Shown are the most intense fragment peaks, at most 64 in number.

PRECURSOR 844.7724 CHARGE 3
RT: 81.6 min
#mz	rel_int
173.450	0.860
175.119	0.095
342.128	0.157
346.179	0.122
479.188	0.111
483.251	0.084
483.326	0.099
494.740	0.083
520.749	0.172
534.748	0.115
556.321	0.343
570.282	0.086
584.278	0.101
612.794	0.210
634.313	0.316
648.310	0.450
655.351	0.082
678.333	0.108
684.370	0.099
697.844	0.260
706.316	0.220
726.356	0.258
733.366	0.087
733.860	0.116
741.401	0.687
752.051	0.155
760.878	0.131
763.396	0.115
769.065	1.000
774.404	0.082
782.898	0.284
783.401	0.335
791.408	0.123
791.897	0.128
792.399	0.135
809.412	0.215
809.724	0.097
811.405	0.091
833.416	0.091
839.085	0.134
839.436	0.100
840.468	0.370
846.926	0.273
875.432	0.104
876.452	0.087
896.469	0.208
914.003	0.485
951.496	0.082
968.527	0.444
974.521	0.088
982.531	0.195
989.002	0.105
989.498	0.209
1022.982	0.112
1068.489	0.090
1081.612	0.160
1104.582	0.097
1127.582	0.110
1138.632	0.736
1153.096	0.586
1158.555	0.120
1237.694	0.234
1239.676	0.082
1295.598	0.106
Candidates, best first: {"GGIPEDHPLNAGHVGIQVGQPIGNR": 0.99}
Mods: none; Elemental formula: C109H174N36O34; Calculated monoisotopic mass: 2531.2993 Da; Precursor mass error: -1.6 ppm; Explained intensity: 62%; Bonds covered: 12 of 24; Precursor neutral mass: 2531.295 Da; Order taken from the database: G1-I3, P4-D6, P8-G12, G19-Q20, P21-N24
Peak annotations: 175.119 (y1), 556.321 (y5), 741.401 (y7), 840.468 (y8), 968.527 (y9), 1081.612 (y10), 1138.632 (y11), 1237.694 (y12), 914.003 (y18(2+)), 982.531 (y19(2+)), 1153.096 (y22(2+)), 769.065 (y22(3+)), 706.316 (b7), 1158.555 (b12), 648.310 (b13(2+)), 697.844 (b14(2+)), 726.356 (b15(2+)), 782.898 (b16(2+)), 846.926 (b17(2+)), 896.469 (b18(2+)), 989.002 (b20(2+)), 951.496 (y9-NH3), 342.128 (internal PED), 479.188 (internal PEDH), 783.401 (b16(2+) M+1), 989.498 (b20(2+) M+1)

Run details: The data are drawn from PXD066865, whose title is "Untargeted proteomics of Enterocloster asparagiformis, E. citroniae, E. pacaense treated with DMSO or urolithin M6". The sample: material: cell lysate; treatment: vehicle (DMSO); time: 4 h. The peptides result from digestion with trypsin. The spectra were recorded on Orbitrap Fusion.